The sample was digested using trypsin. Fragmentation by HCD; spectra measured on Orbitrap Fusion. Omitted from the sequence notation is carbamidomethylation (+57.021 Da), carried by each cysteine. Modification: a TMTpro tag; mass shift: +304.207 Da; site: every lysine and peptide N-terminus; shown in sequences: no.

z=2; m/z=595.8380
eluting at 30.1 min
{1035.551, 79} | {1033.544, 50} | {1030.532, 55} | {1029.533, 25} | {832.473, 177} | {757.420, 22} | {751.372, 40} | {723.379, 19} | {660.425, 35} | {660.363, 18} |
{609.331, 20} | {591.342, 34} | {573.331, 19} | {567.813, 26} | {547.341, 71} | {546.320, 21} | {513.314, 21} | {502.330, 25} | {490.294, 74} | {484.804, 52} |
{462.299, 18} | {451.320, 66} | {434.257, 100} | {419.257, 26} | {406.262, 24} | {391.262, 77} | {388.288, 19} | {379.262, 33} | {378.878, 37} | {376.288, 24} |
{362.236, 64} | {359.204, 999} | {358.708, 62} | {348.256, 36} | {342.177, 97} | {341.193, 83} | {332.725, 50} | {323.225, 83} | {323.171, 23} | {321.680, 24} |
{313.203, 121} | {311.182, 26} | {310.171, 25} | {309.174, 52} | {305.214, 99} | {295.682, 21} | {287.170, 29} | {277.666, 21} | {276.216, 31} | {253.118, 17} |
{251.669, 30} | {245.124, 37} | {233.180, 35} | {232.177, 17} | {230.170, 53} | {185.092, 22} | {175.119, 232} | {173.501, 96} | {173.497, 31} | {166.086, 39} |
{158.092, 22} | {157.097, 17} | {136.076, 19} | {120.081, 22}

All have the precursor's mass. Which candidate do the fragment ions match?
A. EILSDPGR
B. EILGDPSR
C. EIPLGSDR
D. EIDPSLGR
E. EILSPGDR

B, which is EILGDPSR.

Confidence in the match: probable
Peaks accounted for:
- y3, 359.204
- y1, 175.119
- b5, 832.473
- b1, 434.257
- intact tag, 305.214
- y3-NH3, 342.177
- y3-H2O, 341.193
- b2, 547.341
- y2-NH3, 245.124
- b3, 660.425
- a1, 406.262
- y1-NH3, 158.092
- internal PS, 185.092
- y7, 757.420
- internal PS-CO, 157.097